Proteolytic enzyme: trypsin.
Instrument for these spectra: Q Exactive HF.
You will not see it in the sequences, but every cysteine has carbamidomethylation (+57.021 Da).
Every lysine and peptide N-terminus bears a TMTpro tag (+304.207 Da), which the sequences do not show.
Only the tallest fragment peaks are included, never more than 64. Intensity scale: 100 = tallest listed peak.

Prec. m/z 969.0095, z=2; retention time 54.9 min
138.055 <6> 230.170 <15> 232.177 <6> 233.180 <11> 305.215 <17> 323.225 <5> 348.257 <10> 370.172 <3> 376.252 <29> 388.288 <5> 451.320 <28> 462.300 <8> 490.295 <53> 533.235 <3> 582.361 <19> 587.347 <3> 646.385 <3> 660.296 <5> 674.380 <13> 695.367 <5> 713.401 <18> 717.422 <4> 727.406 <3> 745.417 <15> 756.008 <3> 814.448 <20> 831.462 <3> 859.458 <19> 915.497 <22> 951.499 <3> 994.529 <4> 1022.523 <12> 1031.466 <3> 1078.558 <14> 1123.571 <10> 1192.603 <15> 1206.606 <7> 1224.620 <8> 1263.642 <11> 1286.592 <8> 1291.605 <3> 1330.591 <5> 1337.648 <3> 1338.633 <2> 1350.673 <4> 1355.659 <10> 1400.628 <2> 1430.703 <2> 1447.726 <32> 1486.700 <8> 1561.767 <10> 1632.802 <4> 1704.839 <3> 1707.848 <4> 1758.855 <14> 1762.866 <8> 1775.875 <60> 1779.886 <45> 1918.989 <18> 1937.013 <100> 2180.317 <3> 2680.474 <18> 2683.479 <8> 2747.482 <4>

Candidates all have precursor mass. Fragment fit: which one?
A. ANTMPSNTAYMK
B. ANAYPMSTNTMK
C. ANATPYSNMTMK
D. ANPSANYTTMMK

Choice D, ANPSANYTTMMK.

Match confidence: confident
Identified fragments:
ion	m/z
y1	451.320
y2	582.361
y3	713.401
y4	814.448
y5	915.497
y6	1078.558
y7	1192.603
y8	1263.642
y9	1350.673
y10	1447.726
y11	1561.767
b1	376.252
b2	490.295
b3	587.347
b4	674.380
b5	745.417
b6	859.458
b7	1022.523
b8	1123.571
b9	1224.620
b10	1355.659
b11	1486.700
y10-NH3	1430.703
b5-H2O	727.406
b9-H2O	1206.606
b10-H2O	1337.648
b10-NH3	1338.633
a1	348.257
a2	462.300
a4	646.385
a5	717.422
a6	831.462
a7	994.529
precursor	1937.013
internal NPSA	370.172
internal PSANY	533.235
intact tag	305.215